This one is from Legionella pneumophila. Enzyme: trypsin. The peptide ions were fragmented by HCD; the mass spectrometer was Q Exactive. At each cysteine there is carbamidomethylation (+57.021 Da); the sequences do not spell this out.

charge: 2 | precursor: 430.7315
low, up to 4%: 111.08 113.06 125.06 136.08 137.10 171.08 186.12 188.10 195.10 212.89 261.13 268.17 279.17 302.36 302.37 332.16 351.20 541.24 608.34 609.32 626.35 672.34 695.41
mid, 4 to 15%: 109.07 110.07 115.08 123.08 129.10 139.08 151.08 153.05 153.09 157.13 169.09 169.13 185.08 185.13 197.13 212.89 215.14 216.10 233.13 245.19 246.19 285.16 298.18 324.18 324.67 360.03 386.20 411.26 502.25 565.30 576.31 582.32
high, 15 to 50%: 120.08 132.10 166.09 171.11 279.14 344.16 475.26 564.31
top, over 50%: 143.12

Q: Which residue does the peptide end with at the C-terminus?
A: Leucine or isoleucine (L/I)

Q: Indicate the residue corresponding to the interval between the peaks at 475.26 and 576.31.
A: The distance between the peaks is 101.05, which fits the residue mass of threonine (T), 101.05.

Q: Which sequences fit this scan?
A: {"GLNTPVM[Oxidation]L": "98%"}

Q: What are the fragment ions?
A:
132.10 → y1
143.12 → a2
169.13 → int PV-CO
171.11 → b2
188.10 → int NT-CO
197.13 → int PV
215.14 → y2-CH4SO
216.10 → int NT
261.13 → y2-H2O
279.14 → y2
285.16 → b3
298.18 → int TPV
344.16 → int PVM[Oxidation]
386.20 → b4
411.26 → y4-CH4SO
475.26 → y4
564.31 → b6-H2O
565.30 → b6-NH3
576.31 → y5
582.32 → b6
626.35 → y6-CH4SO
672.34 → y6-H2O

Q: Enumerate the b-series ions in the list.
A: b2, b3, b4 and b6.